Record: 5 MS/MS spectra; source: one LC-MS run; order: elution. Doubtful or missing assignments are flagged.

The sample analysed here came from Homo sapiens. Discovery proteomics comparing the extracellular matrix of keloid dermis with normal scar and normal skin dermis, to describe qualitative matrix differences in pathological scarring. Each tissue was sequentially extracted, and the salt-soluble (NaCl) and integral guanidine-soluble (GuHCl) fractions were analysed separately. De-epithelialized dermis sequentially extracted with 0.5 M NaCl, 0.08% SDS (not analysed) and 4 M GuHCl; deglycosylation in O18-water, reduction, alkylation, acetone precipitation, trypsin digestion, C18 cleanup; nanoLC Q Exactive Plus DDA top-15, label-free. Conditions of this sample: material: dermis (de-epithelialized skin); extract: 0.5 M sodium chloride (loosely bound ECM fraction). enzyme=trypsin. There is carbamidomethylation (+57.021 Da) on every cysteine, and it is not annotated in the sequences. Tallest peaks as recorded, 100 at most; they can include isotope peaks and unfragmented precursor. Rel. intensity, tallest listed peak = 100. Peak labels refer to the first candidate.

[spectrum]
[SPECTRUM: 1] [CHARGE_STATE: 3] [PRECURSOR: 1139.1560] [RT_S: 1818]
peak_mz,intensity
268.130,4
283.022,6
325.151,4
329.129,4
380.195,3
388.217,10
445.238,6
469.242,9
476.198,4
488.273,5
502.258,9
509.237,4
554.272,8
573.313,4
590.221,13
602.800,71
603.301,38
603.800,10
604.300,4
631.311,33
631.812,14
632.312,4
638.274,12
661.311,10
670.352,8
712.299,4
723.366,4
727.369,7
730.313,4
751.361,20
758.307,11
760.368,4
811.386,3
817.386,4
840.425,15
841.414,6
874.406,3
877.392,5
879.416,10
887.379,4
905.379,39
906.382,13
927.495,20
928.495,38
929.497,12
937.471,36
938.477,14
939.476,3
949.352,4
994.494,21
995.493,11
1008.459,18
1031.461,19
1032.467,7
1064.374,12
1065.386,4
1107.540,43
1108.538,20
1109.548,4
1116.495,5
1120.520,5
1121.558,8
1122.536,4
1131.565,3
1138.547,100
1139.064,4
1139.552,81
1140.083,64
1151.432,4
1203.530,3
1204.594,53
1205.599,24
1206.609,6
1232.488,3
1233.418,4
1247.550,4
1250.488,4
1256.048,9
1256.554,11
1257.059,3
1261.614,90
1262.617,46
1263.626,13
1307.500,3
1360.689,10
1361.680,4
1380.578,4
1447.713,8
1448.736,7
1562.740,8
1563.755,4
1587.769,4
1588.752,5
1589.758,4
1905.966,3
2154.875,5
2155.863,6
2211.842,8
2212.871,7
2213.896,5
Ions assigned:
388.22 → y4+
445.24 → y5+ +G
502.26 → y6+ +G
670.35 → y8+ +PA
727.37 → y9+ +G
840.43 → y10+ +P[Oxidation]
937.47 → y11+ +P
469.24 → y11++
994.49 → y12+ +G
1107.54 → y13+ +P[Oxidation]
554.27 → y13++
1204.59 → y14+ +P
602.80 → y14++
1261.61 → y15+ +G
631.31 → y15++
1360.69 → y16+ +V
1447.71 → y17+ +S
1562.74 → y18+ +D
1256.05 → y26++
590.22 → b5+
758.31 → b7+ +PA
905.38 → b8+ +F
1116.50 → b10+ +PN
2154.88 → b19+
2211.84 → b20+ +G
1247.55 → y26-NH3++
887.38 → b8-H2O+
730.31 → a7+
268.13 → internal GPP[Oxidation]
325.15 → internal GPP[Oxidation]G
329.13 → internal CPA
476.20 → internal CPAF
603.30 → y14++ M+1
603.80 → y14++ M+2
604.30 → y14++ M+3
631.81 → y15++ M+1
632.31 → y15++ M+2
906.38 → b8+ M+1
938.48 → y11+ M+1
939.48 → y11+ M+2
995.49 → y12+ M+1
1108.54 → y13+ M+1
1109.55 → y13+ M+2
1205.60 → y14+ M+1
1206.61 → y14+ M+2
1256.55 → y26++ M+1
1257.06 → y26++ M+2
1262.62 → y15+ M+1
1263.63 → y15+ M+2
1361.68 → y16+ M+1
1563.76 → y18+ M+1
2155.86 → b19+ M+1
Ranked matches: {"DEGKCPAFPNSCTCTQDSVGPP[Oxidation]GPP[Oxidation]GPAGGP[Oxidation]GAK": "75%"}

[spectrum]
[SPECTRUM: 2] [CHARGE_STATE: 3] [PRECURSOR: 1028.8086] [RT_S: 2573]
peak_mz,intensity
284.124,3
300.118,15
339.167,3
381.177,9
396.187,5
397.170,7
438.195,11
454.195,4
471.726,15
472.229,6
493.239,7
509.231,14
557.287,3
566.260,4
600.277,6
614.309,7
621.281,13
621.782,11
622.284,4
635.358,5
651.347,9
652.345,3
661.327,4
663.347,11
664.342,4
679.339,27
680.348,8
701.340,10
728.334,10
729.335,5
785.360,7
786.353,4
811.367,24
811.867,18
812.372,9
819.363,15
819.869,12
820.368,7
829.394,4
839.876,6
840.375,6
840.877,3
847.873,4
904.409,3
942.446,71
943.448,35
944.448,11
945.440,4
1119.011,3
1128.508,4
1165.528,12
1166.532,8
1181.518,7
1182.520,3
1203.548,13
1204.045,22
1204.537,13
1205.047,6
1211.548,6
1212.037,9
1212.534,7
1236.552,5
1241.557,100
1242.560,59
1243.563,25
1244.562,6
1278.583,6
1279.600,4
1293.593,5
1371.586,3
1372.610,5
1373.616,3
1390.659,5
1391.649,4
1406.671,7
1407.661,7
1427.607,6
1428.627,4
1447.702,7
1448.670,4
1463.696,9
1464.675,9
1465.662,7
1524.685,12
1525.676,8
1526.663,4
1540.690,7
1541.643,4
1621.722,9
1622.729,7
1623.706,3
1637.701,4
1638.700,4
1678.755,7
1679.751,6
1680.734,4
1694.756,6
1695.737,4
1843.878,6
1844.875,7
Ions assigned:
557.29 → y5+
614.31 → y6+ +G
701.34 → y7+ +S
829.39 → y9+ +GA
942.45 → y10+ +P[Oxidation]
471.73 → y10++
1128.51 → y12+ +GE
1241.56 → y13+ +P[Oxidation]
621.28 → y13++
1427.61 → y15+ +GE
1524.69 → y16+ +P
1621.72 → y17+ +P
811.37 → y17++
1678.76 → y18+ +G
839.88 → y18++
1203.55 → y25++
1372.61 → y29++
679.34 → b8+
1406.67 → b15+
1463.70 → b16+ +G
1843.88 → b20+
1448.67 → y31-H2O++
661.33 → b8-H2O+
651.35 → a8+
284.12 → internal P[Oxidation]GP[Oxidation]
300.12 → internal GEP[Oxidation]
339.17 → internal P[Oxidation]PGA
381.18 → internal P[Oxidation]GP[Oxidation]P
396.19 → internal P[Oxidation]GPQ
397.17 → internal PGEP[Oxidation]
438.20 → internal P[Oxidation]GP[Oxidation]PG
454.20 → internal PGEP[Oxidation]G
493.24 → internal PGAP[Oxidation]GP
509.23 → internal P[Oxidation]GP[Oxidation]PGA
600.28 → internal P[Oxidation]GPQGF
472.23 → y10++ M+1
621.78 → y13++ M+1
622.28 → y13++ M+2
652.35 → a8+ M+1
680.35 → b8+ M+1
811.87 → y17++ M+1
812.37 → y17++ M+2
840.38 → y18++ M+1
840.88 → y18++ M+2
943.45 → y10+ M+1
944.45 → y10+ M+2
1204.05 → y25++ M+1
1204.54 → y25++ M+2
1205.05 → y25++ M+3
1242.56 → y13+ M+1
1243.56 → y13+ M+2
1244.56 → y13+ M+3
1525.68 → y16+ M+1
1622.73 → y17+ M+1
1679.75 → y18+ M+1
1844.88 → b20+ M+1
Ranked matches: {"GLP[Oxidation]GP[Oxidation]PGAP[Oxidation]GPQGFQGPPGEP[Oxidation]GEP[Oxidation]GASGPMGPR": "55%", "GLP[Oxidation]GPP[Oxidation]GAPGP[Oxidation]QGFQGPPGEP[Oxidation]GEP[Oxidation]GASGPMGPR": "15%"}
These differ only in where the modification sits.

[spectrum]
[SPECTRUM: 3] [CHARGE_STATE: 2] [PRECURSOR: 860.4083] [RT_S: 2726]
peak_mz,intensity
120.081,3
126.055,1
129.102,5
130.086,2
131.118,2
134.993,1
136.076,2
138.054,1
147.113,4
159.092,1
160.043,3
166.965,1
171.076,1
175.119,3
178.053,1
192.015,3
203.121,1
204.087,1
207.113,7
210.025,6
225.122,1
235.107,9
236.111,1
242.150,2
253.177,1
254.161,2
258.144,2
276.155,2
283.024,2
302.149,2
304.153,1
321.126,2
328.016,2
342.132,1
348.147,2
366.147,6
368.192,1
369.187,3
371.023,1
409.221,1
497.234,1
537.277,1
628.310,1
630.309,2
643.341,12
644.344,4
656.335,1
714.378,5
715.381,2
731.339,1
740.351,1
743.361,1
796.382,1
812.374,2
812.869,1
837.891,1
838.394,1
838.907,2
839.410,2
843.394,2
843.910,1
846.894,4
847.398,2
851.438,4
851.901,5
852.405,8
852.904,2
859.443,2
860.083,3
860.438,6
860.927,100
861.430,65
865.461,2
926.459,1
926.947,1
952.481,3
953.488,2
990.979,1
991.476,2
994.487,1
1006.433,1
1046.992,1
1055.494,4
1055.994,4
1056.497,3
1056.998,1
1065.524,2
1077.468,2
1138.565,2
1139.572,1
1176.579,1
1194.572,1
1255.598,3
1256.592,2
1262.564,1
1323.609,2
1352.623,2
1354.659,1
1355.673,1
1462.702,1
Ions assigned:
147.11 → y1+ +K
276.16 → y2+ +E
643.34 → y6+
714.38 → y7+ +A
851.44 → y8+ +H
952.48 → y9+ +T
1138.57 → y10+ +W
235.11 → b2+ +SF
366.15 → b3+ +M
129.10 → y1-H2O+
130.09 → y1-NH3+
258.14 → y2-H2O+
207.11 → a2+
368.19 → internal PGNV
497.23 → internal PGNVE
120.08 → Imm-F
159.09 → Imm-W
236.11 → b2+ M+1
644.34 → y6+ M+1
715.38 → y7+ M+1
953.49 → y9+ M+1
1139.57 → y10+ M+1
Ranked matches: {"SFMVN[Deamidated]WTHAPGNVEK picked at isotope +2": "90%"}

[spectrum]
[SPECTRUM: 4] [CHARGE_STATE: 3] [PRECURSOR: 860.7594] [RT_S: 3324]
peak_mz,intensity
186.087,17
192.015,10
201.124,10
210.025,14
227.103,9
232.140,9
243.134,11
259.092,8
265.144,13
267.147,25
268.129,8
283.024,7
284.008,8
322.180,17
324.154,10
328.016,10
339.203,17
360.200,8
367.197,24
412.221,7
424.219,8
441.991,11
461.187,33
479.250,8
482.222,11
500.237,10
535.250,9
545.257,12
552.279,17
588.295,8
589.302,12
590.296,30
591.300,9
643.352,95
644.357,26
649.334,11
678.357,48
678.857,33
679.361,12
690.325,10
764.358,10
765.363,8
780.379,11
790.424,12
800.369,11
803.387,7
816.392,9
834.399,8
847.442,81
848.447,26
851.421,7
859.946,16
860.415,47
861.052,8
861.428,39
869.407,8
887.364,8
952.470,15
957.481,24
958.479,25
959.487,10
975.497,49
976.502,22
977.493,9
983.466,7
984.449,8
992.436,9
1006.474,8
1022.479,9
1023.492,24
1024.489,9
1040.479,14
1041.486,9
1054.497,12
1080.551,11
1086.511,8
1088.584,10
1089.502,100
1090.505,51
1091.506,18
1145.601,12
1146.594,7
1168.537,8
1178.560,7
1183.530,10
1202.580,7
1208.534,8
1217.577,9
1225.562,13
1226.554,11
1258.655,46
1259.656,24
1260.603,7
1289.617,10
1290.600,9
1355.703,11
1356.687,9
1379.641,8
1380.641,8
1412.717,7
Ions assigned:
232.14 → y2+ +GR
360.20 → y3+ +Q
643.35 → y6+ +P[Oxidation]GL
322.18 → y6++
790.42 → y7+ +F
847.44 → y8+ +G
424.22 → y8++
975.50 → y9+ +Q
1088.58 → y10+ +L
1145.60 → y11+ +G
1258.66 → y12+ +P[Oxidation]
1355.70 → y13+ +P
678.36 → y13++
1412.72 → y14+ +G
186.09 → b2+ +GQ
552.28 → b6+
834.40 → b9+ +GPQ
1054.50 → b11+ +GY
1168.54 → b12+ +N
1225.56 → b13+ +G
958.48 → y9-NH3+
1006.47 → y20-NH3++
535.25 → b6-NH3+
816.39 → b9-H2O+
1208.53 → b13-NH3+
268.13 → internal P[Oxidation]GP
367.20 → internal P[Oxidation]GPV
412.22 → internal P[Oxidation]GLQ
644.36 → y6+ M+1
678.86 → y13++ M+1
679.36 → y13++ M+2
848.45 → y8+ M+1
959.49 → y9-NH3+ M+1
976.50 → y9+ M+1
1259.66 → y12+ M+1
Ranked matches: {"GQP[Oxidation]GPVGPQGYNGPP[Oxidation]GLQGFP[Oxidation]GLQGR": "70%"}

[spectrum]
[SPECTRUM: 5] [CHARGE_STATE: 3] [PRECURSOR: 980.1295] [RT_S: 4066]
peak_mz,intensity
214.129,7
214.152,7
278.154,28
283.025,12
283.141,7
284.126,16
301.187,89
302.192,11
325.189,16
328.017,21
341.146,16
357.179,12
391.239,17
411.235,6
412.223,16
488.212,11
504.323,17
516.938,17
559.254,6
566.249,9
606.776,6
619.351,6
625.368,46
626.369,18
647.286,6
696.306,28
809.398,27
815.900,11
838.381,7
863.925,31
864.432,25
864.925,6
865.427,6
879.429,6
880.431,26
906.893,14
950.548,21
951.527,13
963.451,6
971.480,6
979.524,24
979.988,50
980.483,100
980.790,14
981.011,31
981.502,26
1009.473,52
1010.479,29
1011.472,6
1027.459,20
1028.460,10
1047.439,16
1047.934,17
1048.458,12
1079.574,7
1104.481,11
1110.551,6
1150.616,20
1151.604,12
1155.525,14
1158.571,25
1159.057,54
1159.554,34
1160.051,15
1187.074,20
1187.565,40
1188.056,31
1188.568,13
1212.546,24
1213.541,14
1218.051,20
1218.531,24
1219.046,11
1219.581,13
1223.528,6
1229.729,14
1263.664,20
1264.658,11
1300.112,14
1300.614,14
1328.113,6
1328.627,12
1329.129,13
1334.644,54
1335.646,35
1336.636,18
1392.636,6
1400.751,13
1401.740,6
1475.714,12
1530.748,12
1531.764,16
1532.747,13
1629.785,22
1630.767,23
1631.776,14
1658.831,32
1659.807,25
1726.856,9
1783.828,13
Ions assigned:
278.15 → y2+ +MK
391.24 → y3+ +I
504.32 → y4+ +I
619.35 → y5+ +D
1475.71 → y12+
1532.75 → y13+ +G
1629.79 → y14+ +P
1726.86 → y15+ +P
863.93 → y15++
1783.83 → y16+ +G
1158.57 → y21++
1187.07 → y22++ +G
1328.11 → y25++ +GPQ
1392.64 → y26++ +E
284.13 → b3+ +GPE
341.15 → b4+ +G
566.25 → b6+ +PQ
1027.46 → b11+
1155.53 → b12+ +Q
1212.55 → b13+ +G
606.78 → b13++
838.38 → b18++
1047.44 → b21++ +ECE
1218.05 → b24++ +ILD
283.14 → internal GPQ
864.43 → y15++ M+1
1028.46 → b11+ M+1
1047.93 → b21++ M+1
1213.54 → b13+ M+1
Ranked matches: {"GPEGPQGPP[Oxidation]GHQGPPGPDECEILDIIMK": "70%"}